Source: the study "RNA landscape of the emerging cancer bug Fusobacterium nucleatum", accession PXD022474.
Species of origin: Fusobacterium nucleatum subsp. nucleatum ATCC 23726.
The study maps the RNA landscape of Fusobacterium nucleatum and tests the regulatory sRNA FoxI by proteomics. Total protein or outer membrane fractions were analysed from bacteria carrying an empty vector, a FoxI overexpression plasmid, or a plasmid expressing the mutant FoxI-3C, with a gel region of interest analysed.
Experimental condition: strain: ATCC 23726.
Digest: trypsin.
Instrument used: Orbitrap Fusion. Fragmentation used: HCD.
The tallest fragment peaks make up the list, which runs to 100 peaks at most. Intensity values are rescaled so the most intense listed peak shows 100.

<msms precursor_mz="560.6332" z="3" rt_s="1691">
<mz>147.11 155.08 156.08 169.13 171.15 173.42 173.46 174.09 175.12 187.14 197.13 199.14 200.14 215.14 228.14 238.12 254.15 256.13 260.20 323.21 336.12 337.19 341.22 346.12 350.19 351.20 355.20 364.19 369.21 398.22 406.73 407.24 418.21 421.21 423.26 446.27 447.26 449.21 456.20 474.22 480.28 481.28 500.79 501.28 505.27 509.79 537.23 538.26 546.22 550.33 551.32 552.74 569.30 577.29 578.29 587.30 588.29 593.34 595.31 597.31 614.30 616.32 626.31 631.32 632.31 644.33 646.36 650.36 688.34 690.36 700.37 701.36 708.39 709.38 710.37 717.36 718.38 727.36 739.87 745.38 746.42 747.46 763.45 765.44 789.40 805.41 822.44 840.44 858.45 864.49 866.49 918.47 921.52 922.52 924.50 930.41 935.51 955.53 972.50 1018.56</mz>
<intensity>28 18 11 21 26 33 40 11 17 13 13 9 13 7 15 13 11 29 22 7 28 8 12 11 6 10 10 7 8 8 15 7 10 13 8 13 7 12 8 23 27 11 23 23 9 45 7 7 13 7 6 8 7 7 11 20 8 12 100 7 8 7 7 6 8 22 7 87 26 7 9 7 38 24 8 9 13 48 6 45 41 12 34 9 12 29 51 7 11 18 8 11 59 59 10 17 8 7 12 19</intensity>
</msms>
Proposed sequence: KTDEIGTLNLN[Deamidated]GYIK
Reliability: 99%
Mods: deamidation on N11 | Chemical formula: C74H122N18O26 | Monoisotopic mass: 1678.8778 Da | Mass error: +0.0 ppm | Share of listed intensity explained: 37% | Backbone bonds with an ion: 11 of 14 | Source protein: Efflux transporter, RND family, MFP subunit (HMPREF0397_1343, D5RDQ8) | Observed mass: 1678.878 Da | Residues whose order the peaks leave open: K1-E4
Marked peaks:
y1 147.11
y2 260.20
y3 423.26
y4 480.28
y5 595.31
y6 708.39
y7 822.44
y8 935.51
b4 474.22
b5 587.30
b6 644.33
b7 745.38
b8 858.45
b9 972.50
y5-NH3 578.29
y7-NH3 805.41
y9-H2O 1018.56
y9-H2O++ 509.79
y13-NH3++ 717.36
b4-H2O 456.20
b5-H2O 569.30
b6-H2O 626.31
b7-H2O 727.36
b7-H2O++ 364.19
b8-H2O 840.44
internal N[Deamidated]GY 336.12
internal LNL 341.22